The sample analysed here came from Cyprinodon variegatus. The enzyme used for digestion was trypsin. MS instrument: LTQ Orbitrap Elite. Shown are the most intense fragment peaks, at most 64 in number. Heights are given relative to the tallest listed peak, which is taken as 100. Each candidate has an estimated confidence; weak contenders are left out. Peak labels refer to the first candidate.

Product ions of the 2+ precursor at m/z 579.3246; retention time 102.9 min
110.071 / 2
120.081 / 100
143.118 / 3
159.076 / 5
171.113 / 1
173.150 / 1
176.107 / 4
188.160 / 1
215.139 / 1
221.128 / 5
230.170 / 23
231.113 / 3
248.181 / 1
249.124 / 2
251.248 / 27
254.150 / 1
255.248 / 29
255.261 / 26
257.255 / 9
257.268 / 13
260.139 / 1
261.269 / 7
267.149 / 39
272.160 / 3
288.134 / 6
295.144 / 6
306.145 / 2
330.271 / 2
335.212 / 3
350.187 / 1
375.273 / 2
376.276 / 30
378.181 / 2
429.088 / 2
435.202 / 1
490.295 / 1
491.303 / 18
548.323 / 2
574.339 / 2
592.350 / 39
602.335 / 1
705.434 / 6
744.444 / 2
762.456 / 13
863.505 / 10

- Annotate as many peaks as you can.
  120.08 → imm(F)
143.12 → GL-CO internal
159.08 → TG internal
171.11 → GL internal
215.14 → LT internal
221.13 → FT-CO internal
230.17 → intact tag
231.11 → FT-H2O internal
249.12 → FT internal
254.15 → TGL-H2O internal
267.15 → a2+
272.16 → TGL internal
288.13 → FTG-H2O internal
295.14 → b2+
306.15 → FTG internal
376.28 → y1+
378.18 → b3-H2O+
435.20 → b4-H2O+
491.30 → y2+
574.34 → y3-H2O+
592.35 → y3+
705.43 → y4+
744.44 → y5-H2O+
762.46 → y5+
863.51 → y6+

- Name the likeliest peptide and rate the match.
  FFTGLTDK(tmt) (confident, 99%)

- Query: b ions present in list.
  b2.

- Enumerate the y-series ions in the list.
  y1, y2, y3, y4, y5 and y6.

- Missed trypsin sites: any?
  None.